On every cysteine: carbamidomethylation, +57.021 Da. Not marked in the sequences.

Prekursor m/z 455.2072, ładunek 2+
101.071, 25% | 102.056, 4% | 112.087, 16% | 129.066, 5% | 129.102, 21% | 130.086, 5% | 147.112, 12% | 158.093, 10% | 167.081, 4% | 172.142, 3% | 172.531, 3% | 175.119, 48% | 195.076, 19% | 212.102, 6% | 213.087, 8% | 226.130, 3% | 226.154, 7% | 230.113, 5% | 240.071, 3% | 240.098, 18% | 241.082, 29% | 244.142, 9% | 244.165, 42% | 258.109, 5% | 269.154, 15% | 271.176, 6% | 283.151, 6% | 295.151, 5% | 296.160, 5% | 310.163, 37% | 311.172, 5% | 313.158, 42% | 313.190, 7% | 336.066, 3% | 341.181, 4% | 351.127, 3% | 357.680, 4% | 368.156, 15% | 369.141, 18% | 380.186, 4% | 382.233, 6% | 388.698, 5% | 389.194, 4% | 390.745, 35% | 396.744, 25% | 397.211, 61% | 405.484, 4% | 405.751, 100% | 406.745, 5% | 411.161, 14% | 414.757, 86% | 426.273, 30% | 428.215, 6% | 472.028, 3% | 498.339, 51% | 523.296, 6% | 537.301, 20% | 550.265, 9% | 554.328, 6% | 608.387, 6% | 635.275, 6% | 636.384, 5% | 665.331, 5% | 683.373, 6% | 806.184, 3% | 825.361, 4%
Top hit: QEQLS[Phospho]PK
Conf.: 99%
Mods: phosphorylation on S5
Bond coverage: 4 of 6
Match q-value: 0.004
Source protein: Nuclear receptor coactivator 3 (NCOA3, Q9Y6Q9)
Taxon: Homo sapiens
Measured neutral mass: 908.400 Da
Order not shown by the fragments: Q1-E2, Q3-L4
Peaks accounted for: y2 244.165; y4-H3PO4 426.273; b2-NH3 241.082; a1 101.071; y1-H2O 129.102; b2-H2O 240.098; b3-NH3 369.141; b3-H2O 368.156; y3 411.161; y1 147.112; y3-H3PO4 313.190; y2-H2O 226.154; y6-H3PO4 683.373; y5-NH3 635.275; y5-H3PO4 554.328; b2 258.109; y1-NH3 130.086; b6-H3PO4 665.331; a2 230.113; imm(E) 102.056

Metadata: The material is from Homo sapiens. Sample conditions: health: multiple myeloma; strain: AMO-1; extract: phosphopeptide enrichment (Fe3+-IMAC). Peptides were generated by digestion with trypsin. Instrument = Q Exactive Plus; fragmentation = HCD.